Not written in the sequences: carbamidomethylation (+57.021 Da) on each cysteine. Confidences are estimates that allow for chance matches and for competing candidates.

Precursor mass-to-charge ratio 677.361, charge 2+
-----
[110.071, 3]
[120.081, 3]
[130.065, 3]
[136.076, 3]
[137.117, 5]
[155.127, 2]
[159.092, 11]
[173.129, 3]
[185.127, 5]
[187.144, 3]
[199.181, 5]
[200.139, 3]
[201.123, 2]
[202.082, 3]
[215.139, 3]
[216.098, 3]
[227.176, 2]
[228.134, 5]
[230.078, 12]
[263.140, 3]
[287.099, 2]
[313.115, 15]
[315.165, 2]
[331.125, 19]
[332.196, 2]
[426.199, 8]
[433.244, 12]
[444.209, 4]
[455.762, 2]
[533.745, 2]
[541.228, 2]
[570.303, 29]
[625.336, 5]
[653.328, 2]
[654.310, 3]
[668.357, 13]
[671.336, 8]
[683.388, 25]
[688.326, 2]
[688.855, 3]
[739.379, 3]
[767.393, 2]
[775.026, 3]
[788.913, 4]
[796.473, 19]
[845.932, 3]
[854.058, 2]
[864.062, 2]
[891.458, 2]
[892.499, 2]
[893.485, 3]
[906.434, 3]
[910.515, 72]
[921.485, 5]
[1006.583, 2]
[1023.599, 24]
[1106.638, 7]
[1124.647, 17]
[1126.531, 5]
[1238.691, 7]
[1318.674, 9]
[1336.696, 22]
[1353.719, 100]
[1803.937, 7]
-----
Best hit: DNTINLIHTFR(+10.01)
Estimated confidence: 99%
Chemical formula: C53[13C]6H94N14[15N]4O18 | Monoisotopic mass: 1352.7076 Da | Share of listed intensity explained: 80% | Backbone bonds with an ion: 10 of 10 | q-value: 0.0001 | Protein match: Actin-related protein 2/3 complex subunit 2 (ARPC2, O15144) | Position in protein: 238-248 | Observed mass: 1352.707 Da
Fragment assignments: prec+ = 1353.72; y7+ = 910.52; y4+ = 570.30; y5+ = 683.39; y8+ = 1023.60; b3+ = 331.13; y6+ = 796.47; y9+ = 1124.65; b3-H2O+ = 313.12; prec-H2O++ = 668.36; b2+ = 230.08; y3+ = 433.24; b6+ = 671.34; b4-H2O+ = 426.20; y9-H2O+ = 1106.64; y10+ = 1238.69; b8+ = 921.49; y1+ = 185.13; int(LI-CO) = 199.18; int(IN) = 228.13; b4+ = 444.21; int(TI-CO) = 187.14; a2+ = 202.08; immonium H = 110.07; b6-NH3+ = 654.31; immonium F = 120.08; y7-NH3+ = 893.49; int(TI) = 215.14; int(NT) = 216.10; int(IN-CO) = 200.14; int(LI) = 227.18; y2+ = 332.20; b7-NH3+ = 767.39; b6-H2O+ = 653.33; y7++ = 455.76; y7-H2O+ = 892.50; b5-NH3+ = 541.23

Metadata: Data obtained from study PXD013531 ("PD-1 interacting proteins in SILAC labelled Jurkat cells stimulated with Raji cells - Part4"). The biological source of the sample is Homo sapiens. Cleaved with trypsin. Spectra from Orbitrap Fusion Lumos. Peaks come from MaxQuant's processed lists, in which most multiply charged fragments are given as 1+.